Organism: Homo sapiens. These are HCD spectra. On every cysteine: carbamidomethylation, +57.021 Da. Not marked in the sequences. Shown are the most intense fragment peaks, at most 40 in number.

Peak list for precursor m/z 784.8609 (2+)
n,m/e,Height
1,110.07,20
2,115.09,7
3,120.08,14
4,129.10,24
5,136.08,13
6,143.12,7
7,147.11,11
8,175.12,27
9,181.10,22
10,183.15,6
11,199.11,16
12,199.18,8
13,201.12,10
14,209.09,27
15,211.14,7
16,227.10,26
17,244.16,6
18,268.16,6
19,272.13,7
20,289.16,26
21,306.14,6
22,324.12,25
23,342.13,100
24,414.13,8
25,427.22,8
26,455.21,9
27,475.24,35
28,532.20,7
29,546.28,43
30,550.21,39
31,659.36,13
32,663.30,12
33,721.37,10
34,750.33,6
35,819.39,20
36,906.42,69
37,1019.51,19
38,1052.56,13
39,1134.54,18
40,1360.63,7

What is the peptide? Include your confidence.
(pyro)-QPPEDISCIAWNR (prob. 0.99)

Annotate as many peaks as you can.
ion	m/z
y1	175.12
y2	289.16
y3	475.24
y4	546.28
y5	659.36
y6	819.39
y7	906.42
y8	1019.51
y9	1134.54
y11	1360.63
b2	209.09
b3	306.14
b5	550.21
b6	663.30
b7	750.33
y2-NH3	272.13
b5-H2O	532.20
a2	181.10
internal PE-CO	199.11
internal IS	201.12
internal PE	227.10
internal PED-H2O	324.12
internal PED	342.13
internal PEDI	455.21

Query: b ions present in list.
b2, b3, b5, b6 and b7.